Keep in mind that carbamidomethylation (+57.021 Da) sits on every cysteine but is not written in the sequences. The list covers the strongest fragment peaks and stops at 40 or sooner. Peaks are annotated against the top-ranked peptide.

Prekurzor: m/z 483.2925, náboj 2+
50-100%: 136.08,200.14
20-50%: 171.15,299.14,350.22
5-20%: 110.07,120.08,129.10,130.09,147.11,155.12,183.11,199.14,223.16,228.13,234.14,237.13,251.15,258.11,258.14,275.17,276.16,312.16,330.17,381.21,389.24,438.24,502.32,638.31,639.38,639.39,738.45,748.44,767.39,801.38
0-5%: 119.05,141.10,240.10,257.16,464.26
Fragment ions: y1+ = 147.11, y2+ = 276.16, y3+ = 389.24, y4+ = 502.32, y5+ = 639.38, y6+ = 738.45, b2+ = 228.13, b4+ = 464.26, y1-H2O+ = 129.10, y1-NH3+ = 130.09, y2-H2O+ = 258.14, a2+ = 200.14, int. IVH = 350.22, immonium H = 110.07
Candidate: NIVHIIEK [secure, 99%]
PTMs: none
Monoisotopic mass: 964.5706 Da
Error: -0.1 ppm
Cleavages seen: 6 of 7
Neutral mass: 964.570 Da

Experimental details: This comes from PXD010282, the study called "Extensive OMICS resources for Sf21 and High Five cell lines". The study covers Spodoptera frugiperda and Trichoplusia ni. Sample details: strain: Sf21; material: cells; extract: tryptic peptides, high pH reversed-phase prefractionated; method: MaxQuant Andromeda peak list, HCD FTMS. The digesting enzyme was trypsin. Fragment m/z values are singly charged equivalents where a charge could be assigned, and as recorded otherwise.